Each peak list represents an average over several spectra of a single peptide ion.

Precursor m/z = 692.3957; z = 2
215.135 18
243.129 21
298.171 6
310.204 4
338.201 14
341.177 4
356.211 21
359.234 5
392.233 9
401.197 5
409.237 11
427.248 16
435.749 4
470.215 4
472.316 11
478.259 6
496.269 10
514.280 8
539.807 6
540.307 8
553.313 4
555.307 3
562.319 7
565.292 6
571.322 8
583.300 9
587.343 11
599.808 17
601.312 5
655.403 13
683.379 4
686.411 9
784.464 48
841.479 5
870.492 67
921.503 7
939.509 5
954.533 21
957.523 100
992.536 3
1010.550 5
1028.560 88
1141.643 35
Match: EIIASSPVDLALR (confident, 99%)
PTMs: none; Elemental formula: C61H106N16O20; Share of listed intensity explained: 75%; Backbone bonds with an ion: 9 of 12
Ions assigned: 359.234 = y3 +ALR, 472.316 = y4 +L, 587.343 = y5 +D, 686.411 = y6 +V, 392.233 = y7^2 +P, 870.492 = y8 +S, 435.749 = y8^2, 957.523 = y9 +S, 1028.560 = y10 +A, 1141.643 = y11 +I, 571.322 = y11^2, 243.129 = b2 +EI, 356.211 = b3 +I, 427.248 = b4 +A, 514.280 = b5 +S, 601.312 = b6 +S, 939.509 = y9-18, 1010.550 = y10-18, 562.319 = y11-18^2, 338.201 = b3-18, 409.237 = b4-18, 496.269 = b5-18, 583.300 = b6-18, 215.135 = a2, 683.379 = precursor-18^2

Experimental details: This one is from Zea mays. Fragmentation was carried out by CID.